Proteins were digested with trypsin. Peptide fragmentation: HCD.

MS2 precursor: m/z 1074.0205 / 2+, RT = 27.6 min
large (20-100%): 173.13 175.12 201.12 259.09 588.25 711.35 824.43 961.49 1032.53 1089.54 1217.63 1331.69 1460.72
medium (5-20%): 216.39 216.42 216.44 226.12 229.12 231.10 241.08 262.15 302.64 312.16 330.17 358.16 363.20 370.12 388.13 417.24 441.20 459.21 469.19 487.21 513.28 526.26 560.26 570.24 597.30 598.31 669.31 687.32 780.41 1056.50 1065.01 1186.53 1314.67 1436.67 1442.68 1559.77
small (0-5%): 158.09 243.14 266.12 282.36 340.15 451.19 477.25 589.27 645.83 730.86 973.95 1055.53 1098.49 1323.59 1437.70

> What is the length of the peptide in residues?
19 amino acid residues.

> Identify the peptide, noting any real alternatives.
SLEEEVENKGAHLNAYTSR
Probability: 0.99

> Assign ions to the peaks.
* 158.09 = y1-NH3
* 173.13 = a2
* 175.12 = y1
* 201.12 = b2
* 229.12 = internal-EV
* 231.10 = internal-EE-CO
* 241.08 = internal-EE-H2O
* 243.14 = internal-LE
* 259.09 = internal-EE
* 262.15 = y2
* 266.12 = internal-GAH
* 312.16 = b3-H2O
* 330.17 = b3
* 340.15 = internal-EEV-H2O
* 358.16 = internal-EEV
* 363.20 = y3
* 370.12 = internal-EEE-H2O
* 388.13 = internal-EEE
* 441.20 = b4-H2O
* 459.21 = b4
* 526.26 = y4
* 560.26 = a5
* 570.24 = b5-H2O
* 588.25 = b5
* 597.30 = y5
* 669.31 = b6-H2O
* 687.32 = b6
* 711.35 = y6
* 730.86 = y13(2+)
* 780.41 = y14(2+)
* 824.43 = y7
* 961.49 = y8
* 973.95 = y17(2+)
* 1032.53 = y9
* 1065.01 = prec-H2O(2+)
* 1089.54 = y10
* 1098.49 = b10-NH3
* 1217.63 = y11
* 1314.67 = y12-NH3
* 1331.69 = y12
* 1460.72 = y13
* 1559.77 = y14

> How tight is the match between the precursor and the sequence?
The calculated m/z is 1074.0218, so the error is -1.2 ppm.

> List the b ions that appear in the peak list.
b2, b3, b4, b5 and b6.

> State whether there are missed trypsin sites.
Cleavage was missed after K9, for a total of 1.